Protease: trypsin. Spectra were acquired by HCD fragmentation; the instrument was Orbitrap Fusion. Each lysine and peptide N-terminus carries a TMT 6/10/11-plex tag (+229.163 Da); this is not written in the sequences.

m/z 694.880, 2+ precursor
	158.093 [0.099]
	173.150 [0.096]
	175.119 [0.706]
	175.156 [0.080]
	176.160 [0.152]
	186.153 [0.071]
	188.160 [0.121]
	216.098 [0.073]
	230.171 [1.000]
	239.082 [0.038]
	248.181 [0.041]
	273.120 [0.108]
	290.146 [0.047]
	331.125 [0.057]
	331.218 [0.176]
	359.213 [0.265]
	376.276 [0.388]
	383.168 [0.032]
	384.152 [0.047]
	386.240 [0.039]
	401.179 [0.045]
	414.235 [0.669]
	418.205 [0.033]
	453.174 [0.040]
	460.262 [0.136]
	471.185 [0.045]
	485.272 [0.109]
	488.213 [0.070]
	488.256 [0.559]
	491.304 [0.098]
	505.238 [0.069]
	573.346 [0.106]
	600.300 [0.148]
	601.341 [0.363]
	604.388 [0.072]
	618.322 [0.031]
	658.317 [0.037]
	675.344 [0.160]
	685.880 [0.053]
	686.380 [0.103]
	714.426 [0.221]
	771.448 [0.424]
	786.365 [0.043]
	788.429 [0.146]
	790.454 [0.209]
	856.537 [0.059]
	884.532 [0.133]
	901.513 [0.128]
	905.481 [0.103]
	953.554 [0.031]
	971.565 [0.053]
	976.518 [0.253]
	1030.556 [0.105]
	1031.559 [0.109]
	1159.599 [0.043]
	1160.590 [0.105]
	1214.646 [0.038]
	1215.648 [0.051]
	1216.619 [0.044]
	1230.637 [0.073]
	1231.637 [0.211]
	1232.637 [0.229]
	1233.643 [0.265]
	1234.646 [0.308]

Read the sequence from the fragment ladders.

Precursor m/z 694.880 at 2+ works out to 1387.745 Da neutral mass.

y series, C-terminal residue first, counted from water plus a proton (19.018):
y1 175.119: +156.101 = R
y2 290.146: +115.027 = D
y3 418.205: +128.059 = Q
y4 505.238: +87.033 = S
y5 618.322: +113.084 = L/I
y6 675.344: +57.022 = G
y7 788.429: +113.085 = L/I
y8 901.513: +113.084 = L/I
y9 1030.556: +129.043 = E
Spacing between the final y ion and MH+: 358.20 = E with the terminal +229.16

Stepping through the b ions from the N-terminus, beginning from a proton (1.007):
b1 359.213: +358.206 = E with the terminal +229.16
b2 488.256: +129.043 = E
b3 601.341: +113.085 = L/I
b4 714.426: +113.085 = L/I
b5 771.448: +57.022 = G
b6 884.532: +113.084 = L/I
b7 971.565: +87.033 = S
b9 1214.646: +243.081 = a gap that could be D + Q, or E + N, or G + W
Last b -> MH+ - H2O (whole peptide): 156.10 = R

The peptide EEILGLSQDR is the match, with a theoretical mass of 1387.751 Da. The masses do not tell L from I, so that choice is not read from the ladders.

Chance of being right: 0.99
Peak labels: 230.171 cleaved tag; 175.119 y1; 488.256 b2; 771.448 b5; 601.341 b3; 359.213 b1; 714.426 b4; 331.218 a1; 675.344 y6; 788.429 y7; 460.262 a2; 884.532 b6; 901.513 y8; 1031.559 y9 iso1; 273.120 y2-NH3; 573.346 a3; 1030.556 y9; 158.093 y1-NH3; 216.098 SQ internal; 488.213 y4-NH3; 505.238 y4; 856.537 a6; 331.125 SQD internal; 971.565 b7; 685.880 parent-H2O^2; 1215.648 b9 iso1; 290.146 y2; 401.179 y3-NH3; 1214.646 b9; 658.317 y6-NH3; 418.205 y3; 953.554 b7-H2O; 618.322 y5